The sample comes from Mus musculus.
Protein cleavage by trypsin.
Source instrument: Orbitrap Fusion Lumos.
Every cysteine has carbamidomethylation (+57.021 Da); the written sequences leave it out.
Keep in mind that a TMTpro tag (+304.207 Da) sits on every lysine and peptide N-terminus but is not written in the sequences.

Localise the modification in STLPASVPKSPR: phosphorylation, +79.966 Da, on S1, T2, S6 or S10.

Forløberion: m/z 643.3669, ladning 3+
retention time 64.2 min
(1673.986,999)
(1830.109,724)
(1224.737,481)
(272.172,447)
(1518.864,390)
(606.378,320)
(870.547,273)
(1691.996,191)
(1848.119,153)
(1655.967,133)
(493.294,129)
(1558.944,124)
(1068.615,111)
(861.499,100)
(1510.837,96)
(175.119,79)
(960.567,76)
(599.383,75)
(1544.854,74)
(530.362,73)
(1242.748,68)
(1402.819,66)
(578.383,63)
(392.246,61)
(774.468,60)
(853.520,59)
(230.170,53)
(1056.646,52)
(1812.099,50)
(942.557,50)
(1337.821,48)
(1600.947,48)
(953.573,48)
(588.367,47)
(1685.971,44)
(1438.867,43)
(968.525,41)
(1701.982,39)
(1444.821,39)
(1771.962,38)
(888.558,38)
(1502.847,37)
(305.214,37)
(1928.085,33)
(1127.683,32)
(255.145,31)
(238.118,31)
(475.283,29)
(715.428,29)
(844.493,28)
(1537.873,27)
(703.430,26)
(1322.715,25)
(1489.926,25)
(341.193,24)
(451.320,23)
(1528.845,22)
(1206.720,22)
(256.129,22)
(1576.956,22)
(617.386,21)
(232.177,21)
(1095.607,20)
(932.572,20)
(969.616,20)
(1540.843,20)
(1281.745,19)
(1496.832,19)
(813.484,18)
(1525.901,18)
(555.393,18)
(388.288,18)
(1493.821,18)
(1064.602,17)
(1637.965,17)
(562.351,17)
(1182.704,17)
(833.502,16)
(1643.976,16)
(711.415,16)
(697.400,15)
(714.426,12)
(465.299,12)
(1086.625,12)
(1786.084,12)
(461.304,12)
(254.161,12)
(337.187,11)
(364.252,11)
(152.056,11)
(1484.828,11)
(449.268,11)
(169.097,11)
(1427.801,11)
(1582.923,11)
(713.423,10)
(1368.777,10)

S10 is the site: STLPASVPKS(+79.97)PR. The signal assigned to b(6) at 861.499, b(7) at 960.567 and y(5) at 968.525 is compatible with S10 and not with S6. b(2) at 493.294, b(3) at 606.378 and b(6) at 861.499 can be matched with the modification on S10, but not with it on T2. There is a fit between b(2) at 493.294, b(3) at 606.378 and b(6) at 861.499 and S10, and none between b(2) at 493.294, b(3) at 606.378 and b(6) at 861.499 and S1.

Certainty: confident, 99%
Peak assignments:
169.097,int PA
175.119,y(1)
238.118,int PAS-H2O
254.161,y(2)-H2O
255.145,y(2)-NH3
256.129,int PAS
272.172,y(2)
305.214,intact tag
341.193,y(3)-H3PO4
364.252,a(1)
392.246,b(1)
465.299,a(2)
475.283,b(2)-H2O
493.294,b(2)
530.362,int PK
578.383,a(3)
588.367,b(3)-H2O
606.378,b(3)
703.430,b(4)
774.468,b(5)
833.502,a(6)
861.499,b(6)
870.547,y(5)-H3PO4
932.572,a(7)
942.557,b(7)-H2O
960.567,b(7)
968.525,y(5)
969.616,y(6)-H3PO4
1056.646,y(7)-H3PO4
1127.683,y(8)-H3PO4
1224.737,y(9)-H3PO4
1322.715,y(9)
1337.821,y(10)-H3PO4
1438.867,y(11)-H3PO4
1489.926,b(9)
1558.944,b(10)-H3PO4
1928.085,prec